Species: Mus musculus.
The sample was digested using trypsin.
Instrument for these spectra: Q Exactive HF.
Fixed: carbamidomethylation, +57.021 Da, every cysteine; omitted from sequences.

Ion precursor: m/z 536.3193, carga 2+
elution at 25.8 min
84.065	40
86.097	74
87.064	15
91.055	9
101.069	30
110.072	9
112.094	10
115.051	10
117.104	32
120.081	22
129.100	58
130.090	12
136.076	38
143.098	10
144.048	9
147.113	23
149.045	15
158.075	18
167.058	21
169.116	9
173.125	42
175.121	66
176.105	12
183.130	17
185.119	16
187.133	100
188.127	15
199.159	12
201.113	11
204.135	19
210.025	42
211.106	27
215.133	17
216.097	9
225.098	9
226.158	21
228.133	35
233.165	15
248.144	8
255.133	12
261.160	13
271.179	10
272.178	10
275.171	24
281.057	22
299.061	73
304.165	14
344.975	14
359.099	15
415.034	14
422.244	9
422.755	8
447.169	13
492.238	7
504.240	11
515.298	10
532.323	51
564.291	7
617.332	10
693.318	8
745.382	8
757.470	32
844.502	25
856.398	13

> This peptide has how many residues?
9 residues.

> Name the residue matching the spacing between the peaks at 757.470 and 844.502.
Difference 87.032, in line with serine (S) (residue mass 87.032).

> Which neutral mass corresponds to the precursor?
(m/z − 1.00728) × 2 = 1070.624 Da.

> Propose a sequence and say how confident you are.
* VQSPKPLFR: 0.98

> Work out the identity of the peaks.
ion	m/z
immonium L/I	86.097
immonium Q	101.069
immonium F	120.081
y1+	175.121
b2-NH3+	211.106
b2+	228.133
y7++	422.755
y4-NH3+	515.298
y4+	532.323
y6+	757.470
y7+	844.502

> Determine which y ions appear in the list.
y1, y4, y6 and y7.